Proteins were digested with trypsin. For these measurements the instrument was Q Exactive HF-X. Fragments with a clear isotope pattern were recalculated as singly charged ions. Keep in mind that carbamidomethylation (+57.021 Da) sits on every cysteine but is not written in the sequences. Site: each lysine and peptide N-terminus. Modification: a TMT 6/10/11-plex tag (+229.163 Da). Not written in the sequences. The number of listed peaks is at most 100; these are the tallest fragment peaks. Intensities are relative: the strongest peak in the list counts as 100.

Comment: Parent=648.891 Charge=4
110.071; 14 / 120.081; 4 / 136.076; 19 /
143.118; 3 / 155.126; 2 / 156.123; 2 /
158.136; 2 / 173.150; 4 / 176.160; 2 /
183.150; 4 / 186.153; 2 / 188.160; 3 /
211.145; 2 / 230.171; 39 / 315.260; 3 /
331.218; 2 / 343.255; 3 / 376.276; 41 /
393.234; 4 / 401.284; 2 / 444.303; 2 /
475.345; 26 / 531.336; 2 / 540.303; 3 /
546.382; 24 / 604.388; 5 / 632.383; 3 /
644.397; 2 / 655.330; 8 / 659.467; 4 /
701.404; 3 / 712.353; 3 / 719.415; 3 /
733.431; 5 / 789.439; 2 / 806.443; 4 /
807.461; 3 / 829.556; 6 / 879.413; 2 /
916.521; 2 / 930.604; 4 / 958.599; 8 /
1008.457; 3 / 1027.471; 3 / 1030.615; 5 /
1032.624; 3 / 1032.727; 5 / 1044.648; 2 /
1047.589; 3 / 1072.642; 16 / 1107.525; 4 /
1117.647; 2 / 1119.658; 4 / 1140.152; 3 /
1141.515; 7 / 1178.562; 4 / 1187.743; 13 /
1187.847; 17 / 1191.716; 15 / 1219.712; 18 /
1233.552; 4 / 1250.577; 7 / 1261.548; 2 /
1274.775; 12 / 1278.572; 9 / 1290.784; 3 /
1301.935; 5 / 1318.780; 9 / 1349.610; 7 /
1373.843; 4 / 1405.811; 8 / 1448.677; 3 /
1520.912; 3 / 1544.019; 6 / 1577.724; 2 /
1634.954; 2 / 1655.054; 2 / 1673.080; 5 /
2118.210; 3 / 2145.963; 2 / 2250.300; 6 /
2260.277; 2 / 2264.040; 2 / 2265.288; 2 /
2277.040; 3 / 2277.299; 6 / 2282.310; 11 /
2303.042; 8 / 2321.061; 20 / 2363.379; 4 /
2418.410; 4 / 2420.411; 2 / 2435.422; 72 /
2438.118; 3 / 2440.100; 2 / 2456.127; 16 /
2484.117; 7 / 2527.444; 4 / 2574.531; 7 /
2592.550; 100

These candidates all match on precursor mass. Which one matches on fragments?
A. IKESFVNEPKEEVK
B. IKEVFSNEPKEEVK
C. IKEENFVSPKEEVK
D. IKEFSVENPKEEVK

C, that is, IKEENFVSPKEEVK. Matches among the b and y ions: 10 for A, 10 for B, 18 for C and 10 for D.

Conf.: 99%
Peak annotations: 120.081 is imm F, 230.171 is whole tag, 315.260 is a(1), 343.255 is b(1), 376.276 is y(1), 475.345 is y(2), 604.388 is y(3), 733.431 is y(4), 829.556 is b(3), 930.604 is a(4), 958.599 is b(4), 1044.648 is a(5), 1072.642 is b(5), 1187.743 is y(6), 1191.716 is a(6), 1219.712 is b(6), 1274.775 is y(7), 1290.784 is a(7), 1318.780 is b(7), 1373.843 is y(8), 1405.811 is b(8), 1520.912 is y(9), 1634.954 is y(10), 2118.210 is b(12), 2250.300 is y(13), 2592.550 is prec